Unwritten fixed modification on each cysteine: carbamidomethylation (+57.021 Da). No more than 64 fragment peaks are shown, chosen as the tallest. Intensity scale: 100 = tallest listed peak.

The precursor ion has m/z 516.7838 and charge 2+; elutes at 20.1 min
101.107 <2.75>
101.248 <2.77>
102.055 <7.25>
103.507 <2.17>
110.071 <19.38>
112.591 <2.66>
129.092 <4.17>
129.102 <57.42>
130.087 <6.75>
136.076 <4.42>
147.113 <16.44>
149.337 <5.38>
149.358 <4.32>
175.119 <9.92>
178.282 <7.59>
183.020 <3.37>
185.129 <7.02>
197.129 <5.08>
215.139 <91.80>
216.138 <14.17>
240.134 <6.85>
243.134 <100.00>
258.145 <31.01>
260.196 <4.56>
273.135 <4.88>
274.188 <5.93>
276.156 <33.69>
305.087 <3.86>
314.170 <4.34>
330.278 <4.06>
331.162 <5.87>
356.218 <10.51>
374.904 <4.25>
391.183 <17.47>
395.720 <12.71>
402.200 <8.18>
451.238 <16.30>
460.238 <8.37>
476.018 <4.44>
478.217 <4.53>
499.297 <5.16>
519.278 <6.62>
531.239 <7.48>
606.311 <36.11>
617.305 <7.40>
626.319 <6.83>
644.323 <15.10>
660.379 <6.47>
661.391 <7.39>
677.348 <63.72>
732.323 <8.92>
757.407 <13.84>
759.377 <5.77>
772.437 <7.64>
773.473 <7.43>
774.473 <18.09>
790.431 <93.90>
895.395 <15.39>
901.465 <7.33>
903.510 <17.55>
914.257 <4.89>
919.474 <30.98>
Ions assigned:
b2	243.13
y7	790.43
a2	215.14
y6	677.35
y1-H2O	129.10
y5	606.31
y2	276.16
y2-H2O	258.15
y8	919.47
y3	391.18
y1	147.11
y8-H2O^2+	451.24
b7	757.41
y7^2+	395.72
b3	356.22
y8^2+	460.24
int(ASKN[+0.9840])	402.20
y8-H2O	901.47
Imm-E	102.06
int(LA)	185.13
y1-NH3	130.09
y4	519.28
int(SKN[+0.9840])	331.16
int(ELA)	314.17
Imm-K	101.11
Leading candidate: LELASKN[+0.9840]EK (prob. 0.99)
Molecular formula: C44H77N11O17; Calculated monoisotopic mass: 1031.5499 Da; Cleavages seen: 8 of 8

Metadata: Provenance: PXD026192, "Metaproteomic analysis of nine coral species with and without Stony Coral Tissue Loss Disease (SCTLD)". Conditions of this sample: organism: Pseudodiploria clivosa; material: coral nubbin (tissue with skeleton). Enzyme: trypsin. Run on Orbitrap Fusion Lumos.